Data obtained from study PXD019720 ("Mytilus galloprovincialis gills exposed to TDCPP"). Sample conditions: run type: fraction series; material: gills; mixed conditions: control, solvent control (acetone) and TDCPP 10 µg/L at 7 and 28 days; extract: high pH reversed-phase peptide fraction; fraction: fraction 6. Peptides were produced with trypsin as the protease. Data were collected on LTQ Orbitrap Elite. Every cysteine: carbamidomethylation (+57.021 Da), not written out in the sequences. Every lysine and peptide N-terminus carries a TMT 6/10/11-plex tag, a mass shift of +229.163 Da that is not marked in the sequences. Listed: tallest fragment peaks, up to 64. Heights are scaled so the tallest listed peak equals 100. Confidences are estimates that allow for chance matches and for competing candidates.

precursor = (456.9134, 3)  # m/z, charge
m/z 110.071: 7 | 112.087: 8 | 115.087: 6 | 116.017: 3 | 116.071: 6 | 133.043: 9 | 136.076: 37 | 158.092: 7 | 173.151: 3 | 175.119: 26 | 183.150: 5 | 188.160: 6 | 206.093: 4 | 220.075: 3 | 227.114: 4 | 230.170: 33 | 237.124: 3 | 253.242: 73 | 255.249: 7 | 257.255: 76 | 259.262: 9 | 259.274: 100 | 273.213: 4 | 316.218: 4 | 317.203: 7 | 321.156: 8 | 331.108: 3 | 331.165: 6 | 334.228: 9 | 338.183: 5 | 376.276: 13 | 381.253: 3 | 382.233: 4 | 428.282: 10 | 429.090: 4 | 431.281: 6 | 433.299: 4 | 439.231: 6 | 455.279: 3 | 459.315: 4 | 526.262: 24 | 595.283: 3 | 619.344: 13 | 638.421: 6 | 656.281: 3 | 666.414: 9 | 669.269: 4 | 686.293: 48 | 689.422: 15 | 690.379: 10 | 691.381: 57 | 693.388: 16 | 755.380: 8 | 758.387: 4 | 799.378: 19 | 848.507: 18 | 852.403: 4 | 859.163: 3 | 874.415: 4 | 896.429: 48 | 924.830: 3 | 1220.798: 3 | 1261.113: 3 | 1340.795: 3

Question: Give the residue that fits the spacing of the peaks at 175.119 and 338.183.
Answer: The two peaks differ by 163.064; this matches tyrosine (Y), residue mass 163.063.

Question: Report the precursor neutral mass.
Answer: 1367.718 Da, i.e. (m/z − 1.00728) × 3.

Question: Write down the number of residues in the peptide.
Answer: The peptide has 9 residues.

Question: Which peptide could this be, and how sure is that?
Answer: SRPLCSTYR [99%]

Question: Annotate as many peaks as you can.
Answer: [(175.12, "y1"), (338.18, "y2"), (439.23, "y3"), (526.26, "y4"), (686.29, "y5"), (799.38, "y6"), (896.43, "y7"), (317.20, "b1"), (158.09, "y1-NH3"), (321.16, "y2-NH3"), (669.27, "y5-NH3"), (666.41, "b4-NH3"), (112.09, "imm. R-NH3"), (133.04, "imm. C(cam)"), (136.08, "imm. Y"), (230.17, "cleaved tag")]